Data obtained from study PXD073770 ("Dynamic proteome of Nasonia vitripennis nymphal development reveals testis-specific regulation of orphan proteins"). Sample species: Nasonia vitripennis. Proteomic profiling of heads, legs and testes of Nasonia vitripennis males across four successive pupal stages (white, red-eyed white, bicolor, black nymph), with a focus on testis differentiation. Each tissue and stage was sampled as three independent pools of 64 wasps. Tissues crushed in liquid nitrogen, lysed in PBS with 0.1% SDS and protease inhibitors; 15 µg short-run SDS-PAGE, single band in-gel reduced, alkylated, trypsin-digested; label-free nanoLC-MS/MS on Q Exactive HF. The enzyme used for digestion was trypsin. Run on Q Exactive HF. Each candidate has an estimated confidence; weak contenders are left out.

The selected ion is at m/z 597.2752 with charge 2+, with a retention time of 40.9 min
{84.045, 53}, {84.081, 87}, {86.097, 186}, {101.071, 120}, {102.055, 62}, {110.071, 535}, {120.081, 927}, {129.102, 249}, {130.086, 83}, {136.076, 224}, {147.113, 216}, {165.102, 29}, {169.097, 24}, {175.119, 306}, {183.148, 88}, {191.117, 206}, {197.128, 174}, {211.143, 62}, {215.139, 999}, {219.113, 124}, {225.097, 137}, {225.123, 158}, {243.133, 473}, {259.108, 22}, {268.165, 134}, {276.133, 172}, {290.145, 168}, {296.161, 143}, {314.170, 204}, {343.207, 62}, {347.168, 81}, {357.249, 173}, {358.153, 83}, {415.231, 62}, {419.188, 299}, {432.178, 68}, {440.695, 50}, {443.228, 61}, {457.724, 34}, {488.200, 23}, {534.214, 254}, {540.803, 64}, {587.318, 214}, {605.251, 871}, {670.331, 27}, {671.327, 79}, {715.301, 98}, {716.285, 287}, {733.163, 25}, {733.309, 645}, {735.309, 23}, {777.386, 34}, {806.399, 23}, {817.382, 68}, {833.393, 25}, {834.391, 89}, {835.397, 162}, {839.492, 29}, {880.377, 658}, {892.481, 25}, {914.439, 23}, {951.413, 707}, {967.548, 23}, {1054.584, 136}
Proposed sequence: ELAFQADEDR
Chance of being right: 99%
Modifications: none; Elemental formula: C50H76N14O20; Theoretical neutral mass: 1192.5360 Da; Error: -0.2 ppm; Matched intensity: 71%; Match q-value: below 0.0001
Fragment annotation:
imm(E-H2O)	84.045
imm(L/I)	86.097
imm(Q)	101.071
a1	102.055
imm(F)	120.081
y1	175.119
int(AF-CO)	191.117
a2	215.139
int(AF)	219.113
b2-H2O	225.123
b2	243.133
int(FQ)	276.133
y2	290.145
b3-H2O	296.161
b3	314.170
int(AFQ)	347.168
y6-H2O^2	358.153
y3	419.188
y7-NH3^2	432.178
y7^2	440.695
b4-H2O	443.228
y4	534.214
y5	605.251
y6-H2O	715.301
y6-NH3	716.285
y6	733.309
y7	880.377
y8	951.413